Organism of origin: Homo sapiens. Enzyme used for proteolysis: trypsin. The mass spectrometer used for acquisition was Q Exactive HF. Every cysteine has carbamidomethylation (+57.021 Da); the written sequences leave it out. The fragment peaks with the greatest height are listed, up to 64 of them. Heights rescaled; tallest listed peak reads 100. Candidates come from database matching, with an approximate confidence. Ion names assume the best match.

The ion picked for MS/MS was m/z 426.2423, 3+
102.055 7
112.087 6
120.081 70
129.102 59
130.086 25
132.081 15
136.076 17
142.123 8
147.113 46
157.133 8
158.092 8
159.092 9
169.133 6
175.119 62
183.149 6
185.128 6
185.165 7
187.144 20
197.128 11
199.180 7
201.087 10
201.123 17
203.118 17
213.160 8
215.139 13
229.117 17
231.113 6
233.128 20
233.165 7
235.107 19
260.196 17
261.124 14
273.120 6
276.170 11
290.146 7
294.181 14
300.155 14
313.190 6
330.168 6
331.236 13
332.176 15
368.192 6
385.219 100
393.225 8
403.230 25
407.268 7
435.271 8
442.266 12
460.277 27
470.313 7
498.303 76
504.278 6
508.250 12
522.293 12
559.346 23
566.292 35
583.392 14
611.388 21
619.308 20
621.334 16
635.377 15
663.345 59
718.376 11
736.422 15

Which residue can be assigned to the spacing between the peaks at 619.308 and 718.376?
Difference 99.068, in line with valine (V) (residue mass 99.068).

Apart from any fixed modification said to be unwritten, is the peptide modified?
Yes; deamidation on Q8.

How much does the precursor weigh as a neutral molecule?
With 1.00728 as the proton mass, (m/z − 1.00728) × 3 = 1275.705 Da.

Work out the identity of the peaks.
147.113: y1, 260.196: y2, 331.236: y3, 460.277: y4, 559.346: y5, 504.278: b4, 619.308: b5, 718.376: b6, 129.102: y1-H2O, 130.086: y1-NH3, 442.266: y4-H2O, 300.155: internal VQ[Deamidated]A, 120.081: imm(F)

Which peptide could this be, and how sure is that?
IKFDDVVQ[Deamidated]AIK (confidence 0.99)

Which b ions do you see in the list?
b4, b5 and b6.

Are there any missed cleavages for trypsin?
Yes: after K2 (1 in all).